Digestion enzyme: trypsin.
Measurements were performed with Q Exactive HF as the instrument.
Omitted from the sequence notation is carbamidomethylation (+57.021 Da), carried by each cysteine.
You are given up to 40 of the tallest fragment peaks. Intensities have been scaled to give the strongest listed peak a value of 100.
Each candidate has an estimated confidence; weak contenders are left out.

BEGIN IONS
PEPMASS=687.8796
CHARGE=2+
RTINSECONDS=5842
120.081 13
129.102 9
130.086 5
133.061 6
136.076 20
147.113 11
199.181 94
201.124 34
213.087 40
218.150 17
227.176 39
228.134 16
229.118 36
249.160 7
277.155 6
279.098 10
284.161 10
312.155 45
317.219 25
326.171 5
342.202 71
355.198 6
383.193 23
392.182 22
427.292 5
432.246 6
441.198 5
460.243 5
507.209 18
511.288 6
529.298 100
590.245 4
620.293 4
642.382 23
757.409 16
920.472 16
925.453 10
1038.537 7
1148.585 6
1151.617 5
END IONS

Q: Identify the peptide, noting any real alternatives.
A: {"LLDLYDIPDVAK": "99%"}

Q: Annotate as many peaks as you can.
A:
y1-H2O 129.10
y1-NH3 130.09
Y immonium 136.08
y1 147.11
a2 199.18
y2-NH3 201.12
internal-PD 213.09
y2 218.15
b2 227.18
internal-LD 229.12
internal-LY-CO 249.16
internal-LY 277.16
internal-YD 279.10
internal-PDV 312.16
y3 317.22
internal-DIP 326.17
b3 342.20
internal-PDVA 383.19
internal-DLY 392.18
y4 432.25
internal-DIPD 441.20
internal-DLYD 507.21
y5-H2O 511.29
y5 529.30
y6 642.38
y7 757.41
y8 920.47
y10 1148.59

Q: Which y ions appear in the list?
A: y1, y2, y3, y4, y5, y6, y7, y8 and y10.